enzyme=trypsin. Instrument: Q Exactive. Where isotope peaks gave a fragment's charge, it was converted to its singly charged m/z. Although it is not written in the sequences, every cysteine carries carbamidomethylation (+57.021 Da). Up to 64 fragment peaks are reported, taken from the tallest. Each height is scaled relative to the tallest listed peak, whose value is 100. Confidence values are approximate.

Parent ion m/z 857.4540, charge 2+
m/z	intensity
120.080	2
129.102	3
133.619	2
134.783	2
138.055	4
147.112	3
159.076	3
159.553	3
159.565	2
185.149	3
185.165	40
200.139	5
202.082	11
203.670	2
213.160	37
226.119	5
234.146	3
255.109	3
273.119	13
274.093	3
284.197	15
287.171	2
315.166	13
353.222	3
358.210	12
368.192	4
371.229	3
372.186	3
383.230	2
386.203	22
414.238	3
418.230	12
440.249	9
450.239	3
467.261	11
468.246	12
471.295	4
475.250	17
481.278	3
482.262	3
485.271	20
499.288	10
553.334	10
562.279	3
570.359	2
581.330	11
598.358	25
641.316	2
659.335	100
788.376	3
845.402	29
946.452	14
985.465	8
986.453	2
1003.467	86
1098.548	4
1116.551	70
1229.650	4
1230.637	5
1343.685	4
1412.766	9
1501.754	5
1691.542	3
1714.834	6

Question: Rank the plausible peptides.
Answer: VIASNILGTGEPSGPSSK
Assignment confidence: 0.99
Runners-up: none

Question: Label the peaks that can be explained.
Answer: 129.102 (y1-H2O), 147.112 (y1), 159.076 (internal-AS), 185.165 (a2), 202.082 (internal-SN), 213.160 (b2), 234.146 (y2), 255.109 (internal-ASN-H2O), 273.119 (internal-ASN), 284.197 (b3), 315.166 (internal-SNI), 353.222 (b4-H2O), 371.229 (b4), 386.203 (internal-IASN), 418.230 (y4), 467.261 (b5-H2O), 468.246 (b5-NH3), 475.250 (y5), 485.271 (b5), 562.279 (y6), 570.359 (a6), 581.330 (b6-NH3), 598.358 (b6), 641.316 (y7-H2O), 659.335 (y7), 788.376 (y8), 845.402 (y9), 946.452 (y10), 985.465 (y11-H2O), 986.453 (y11-NH3), 1003.467 (y11), 1098.548 (y12-H2O), 1116.551 (y12), 1229.650 (y13), 1343.685 (y14), 1501.754 (y16)

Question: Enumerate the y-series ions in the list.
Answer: y1, y2, y4, y5, y6, y7, y8, y9, y10, y11, y12, y13, y14 and y16.

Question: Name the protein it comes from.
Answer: Contactin-2 (CNTN2, Q02246), residues 685 to 702.